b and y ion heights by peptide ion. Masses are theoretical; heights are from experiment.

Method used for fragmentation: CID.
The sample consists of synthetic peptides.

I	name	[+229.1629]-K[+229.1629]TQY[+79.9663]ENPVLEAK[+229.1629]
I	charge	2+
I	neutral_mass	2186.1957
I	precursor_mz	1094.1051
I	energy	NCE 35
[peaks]
376.276=50 y(1), 443.284=2 y(6)++, 447.313=79 y(2), 564.827=4 y(8)++, 576.355=56 y(3)
587.428=61 b(1), 651.828=9 b(6)++, 686.342=2 y(9)++, 688.476=23 b(2), 689.440=73 y(4)
700.355=9 b(7)++, 750.371=21 y(10)++, 788.508=14 y(5), 806.431=22 b(9)++, 816.534=26 b(3)
870.952=19 b(10)++, 885.561=100 y(6), 906.471=13 b(11)++, 999.604=67 y(7), 1059.564=15 b(4)
1128.646=10 y(8), 1188.607=32 b(5), 1302.650=83 b(6), 1371.676=14 y(9), 1399.702=7 b(7)
1498.771=39 b(8), 1499.734=34 y(10), 1600.782=53 y(11), 1611.855=47 b(9), 1740.897=46 b(10)
1811.934=25 b(11)

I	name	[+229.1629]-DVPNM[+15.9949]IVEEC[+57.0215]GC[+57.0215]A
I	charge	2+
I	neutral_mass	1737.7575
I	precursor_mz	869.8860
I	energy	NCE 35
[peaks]
307.107=4 y(3), 345.197=12 b(1), 444.266=31 b(2), 467.138=15 y(4), 541.318=1 b(3)
596.180=11 y(5), 655.361=4 b(4), 725.223=59 y(6), 802.397=15 b(5), 824.291=22 y(7)
915.481=27 b(6), 937.375=4 y(8), 1014.549=100 b(7), 1084.411=3 y(9), 1143.592=29 b(8)
1272.634=28 b(9), 1295.506=25 y(11), 1394.575=3 y(12), 1432.665=10 b(10), 1489.686=4 b(11)

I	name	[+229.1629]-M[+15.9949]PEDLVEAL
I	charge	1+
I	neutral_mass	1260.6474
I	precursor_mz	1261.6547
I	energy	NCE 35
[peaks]
377.206=7 b(1), 603.301=6 b(3), 718.328=57 b(4), 831.412=31 b(5), 885.456=29 y(8)
930.480=64 b(6), 1059.523=83 b(7), 1130.560=100 b(8)

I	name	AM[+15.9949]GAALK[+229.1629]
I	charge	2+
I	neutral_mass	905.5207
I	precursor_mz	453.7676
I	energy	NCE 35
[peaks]
219.080=13 b(2), 276.101=10 b(3), 316.221=2 y(4)++, 347.138=33 b(4), 376.276=100 y(1)
418.175=44 b(5), 489.360=69 y(2), 531.260=40 b(6), 560.397=68 y(3), 631.434=7 y(4)
688.456=64 y(5)

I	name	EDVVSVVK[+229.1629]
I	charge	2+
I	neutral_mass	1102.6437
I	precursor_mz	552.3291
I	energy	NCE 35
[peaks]
245.077=2 b(2), 344.145=17 b(3), 376.276=49 y(1), 380.760=1 y(5)++, 430.294=2 y(6)++
443.214=15 b(4), 475.344=100 y(2), 530.246=20 b(5), 574.413=15 y(3), 629.314=29 b(6)
661.445=41 y(4), 728.383=18 b(7), 760.513=19 y(5)

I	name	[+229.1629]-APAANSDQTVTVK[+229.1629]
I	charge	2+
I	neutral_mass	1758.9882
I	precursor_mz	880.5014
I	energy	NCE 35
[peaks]
301.207=40 b(1), 376.276=58 y(1), 398.260=3 b(2), 469.297=15 b(3), 475.344=28 y(2)
540.334=17 b(4), 553.816=5 y(8)++, 576.392=74 y(3), 610.838=3 y(9)++, 646.356=2 y(10)++
654.377=18 b(5), 675.460=25 y(4), 681.875=3 y(11)++, 730.401=74 y(12)++, 741.409=17 b(6)
776.508=23 y(5), 856.436=100 b(7), 904.567=60 y(6), 984.495=12 b(8), 1019.593=12 y(7)
1085.542=15 b(9), 1106.625=22 y(8), 1184.611=25 b(10), 1220.668=20 y(9), 1285.659=11 b(11)
1291.706=8 y(10), 1362.743=3 y(11), 1384.727=15 b(12), 1459.795=78 y(12)

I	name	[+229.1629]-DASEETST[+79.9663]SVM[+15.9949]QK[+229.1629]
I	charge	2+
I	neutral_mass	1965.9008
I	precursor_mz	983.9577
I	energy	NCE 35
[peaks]
345.197=16 b(1), 376.276=23 y(1), 416.234=11 b(2), 503.266=9 b(3), 504.334=15 y(2)
632.309=30 b(4), 651.370=23 y(3), 668.307=2 y(9)++, 750.438=12 y(4), 761.352=42 b(5)
811.863=3 y(12)++, 837.470=100 y(5), 862.399=31 b(6), 949.431=20 b(7), 1018.484=3 y(6)
1105.516=7 y(7), 1130.445=2 b(8), 1206.564=13 y(8), 1217.477=2 b(9), 1316.546=10 b(10)
1335.606=7 y(9), 1463.581=5 b(11), 1464.649=6 y(10), 1551.681=3 y(11), 1591.640=2 b(12)
1622.718=19 y(12)

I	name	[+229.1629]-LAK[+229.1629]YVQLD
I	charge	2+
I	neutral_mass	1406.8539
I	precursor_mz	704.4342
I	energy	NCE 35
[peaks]
343.254=5 b(1), 414.291=3 b(2), 467.810=17 b(4)++, 517.344=30 b(5)++, 581.373=100 b(6)++
637.319=6 y(5), 637.915=44 b(7)++, 771.549=4 b(3), 934.613=5 b(4), 994.577=4 y(6)
1033.681=8 b(5), 1065.614=8 y(7), 1161.740=2 b(6)

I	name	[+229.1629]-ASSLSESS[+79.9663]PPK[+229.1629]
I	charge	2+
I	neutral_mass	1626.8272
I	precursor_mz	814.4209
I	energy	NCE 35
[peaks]
301.207=2 b(1), 376.276=36 y(1), 388.239=3 b(2), 412.709=1 y(5)++, 473.328=9 y(2)
475.271=3 b(3), 520.747=1 y(7)++, 570.381=100 y(3), 588.355=5 b(4), 620.805=2 y(9)++
664.321=1 y(10)++, 675.387=5 b(5), 737.380=5 y(4), 804.430=16 b(6), 824.412=2 y(5)
891.462=3 b(7), 953.454=1 y(6), 1040.486=6 y(7), 1058.460=2 b(8), 1153.570=1 y(8)
1155.513=2 b(9), 1240.602=2 y(9), 1252.566=2 b(10), 1327.634=1 y(10)

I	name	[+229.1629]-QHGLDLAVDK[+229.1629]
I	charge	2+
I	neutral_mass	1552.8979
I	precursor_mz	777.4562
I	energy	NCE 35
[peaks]
358.229=30 b(1), 376.276=100 y(1), 390.714=2 b(5)++, 445.263=1 y(6)++, 447.256=1 b(6)++
482.774=2 b(7)++, 491.303=24 y(2), 495.288=20 b(2), 501.805=1 y(7)++, 532.309=9 b(8)++
552.309=16 b(3), 589.822=4 b(9)++, 590.371=18 y(3), 598.845=15 y(9)++, 661.408=21 y(4)
665.393=21 b(4), 780.420=8 b(5), 889.519=18 y(6), 893.504=14 b(6), 964.541=17 b(7)
1002.603=7 y(7), 1059.625=30 y(8), 1063.610=16 b(8), 1178.637=81 b(9), 1196.684=36 y(9)

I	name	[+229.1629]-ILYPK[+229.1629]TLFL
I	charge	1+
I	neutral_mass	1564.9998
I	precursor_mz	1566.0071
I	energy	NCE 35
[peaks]
456.338=3 b(2), 619.402=15 b(3), 850.560=2 y(5), 947.613=100 y(6), 1073.712=23 b(5)
1110.676=32 y(7), 1174.760=25 b(6), 1223.760=36 y(8), 1287.844=44 b(7), 1434.912=62 b(8)

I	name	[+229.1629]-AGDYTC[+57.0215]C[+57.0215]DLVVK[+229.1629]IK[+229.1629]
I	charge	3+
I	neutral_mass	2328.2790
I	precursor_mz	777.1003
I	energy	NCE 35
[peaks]
301.207=15 b(1), 358.229=4 b(2), 376.276=40 y(1), 423.812=9 y(3)++, 473.256=85 b(3)
489.360=28 y(2), 522.881=16 y(5)++, 579.423=62 y(6)++, 636.319=19 b(4), 636.936=14 y(7)++
716.952=10 y(8)++, 737.367=20 b(5), 796.967=12 y(9)++, 846.618=35 y(3), 847.491=21 y(10)++
897.397=15 b(6), 920.971=73 b(12)++, 929.023=100 y(11)++, 945.686=40 y(4), 977.513=41 b(13)++
986.536=11 y(12)++, 1015.047=21 y(13)++, 1044.755=13 y(5), 1057.428=3 b(7), 1157.839=6 y(6)
1172.455=58 b(8), 1272.865=2 y(7), 1285.539=10 b(9), 1384.607=7 b(10), 1432.896=2 y(8)
1483.676=6 b(11)